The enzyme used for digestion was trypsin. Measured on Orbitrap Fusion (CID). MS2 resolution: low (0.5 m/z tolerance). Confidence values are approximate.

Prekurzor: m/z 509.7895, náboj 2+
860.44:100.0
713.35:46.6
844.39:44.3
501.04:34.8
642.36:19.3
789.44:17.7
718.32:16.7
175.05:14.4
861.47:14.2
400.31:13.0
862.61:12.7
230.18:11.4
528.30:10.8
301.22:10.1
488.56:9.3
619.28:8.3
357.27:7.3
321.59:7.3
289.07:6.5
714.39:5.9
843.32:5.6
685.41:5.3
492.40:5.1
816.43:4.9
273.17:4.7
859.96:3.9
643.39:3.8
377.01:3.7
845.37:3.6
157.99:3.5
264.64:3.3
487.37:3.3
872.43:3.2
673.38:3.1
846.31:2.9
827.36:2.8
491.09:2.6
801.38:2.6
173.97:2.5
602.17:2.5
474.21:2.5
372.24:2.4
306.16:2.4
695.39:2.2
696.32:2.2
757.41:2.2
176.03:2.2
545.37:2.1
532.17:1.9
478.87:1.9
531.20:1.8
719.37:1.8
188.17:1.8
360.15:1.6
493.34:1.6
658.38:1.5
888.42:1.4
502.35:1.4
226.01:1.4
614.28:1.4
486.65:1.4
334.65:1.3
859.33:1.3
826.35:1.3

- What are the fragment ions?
  175.05 → y1+ +R
306.16 → y2+ +M
619.28 → y5+ +QNA
718.32 → y6+ +V
301.22 → b1+ +(+229.16)-A
400.31 → b2+ +V
528.30 → b3+ +Q
642.36 → b4+ +N
713.35 → b5+ +A
844.39 → b6+ +M
157.99 → y1-NH3+
289.07 → y2-NH3+
474.21 → y4-NH3+
602.17 → y5-NH3+
695.39 → b5-H2O+
827.36 → b6-NH3+
273.17 → a1+
372.24 → a2+
685.41 → a5+
816.43 → a6+
501.04 → precursor-H2O++
643.39 → b4+ 13C
714.39 → b5+ 13C
719.37 → y6+ 13C
845.37 → b6+ 13C

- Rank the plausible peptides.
  * (+229.16)-AVQNAMR: confident

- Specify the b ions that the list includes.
  b1, b2, b3, b4, b5 and b6.

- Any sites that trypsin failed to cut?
  Missed cleavages: none.

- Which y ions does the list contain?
  y1, y2, y5 and y6.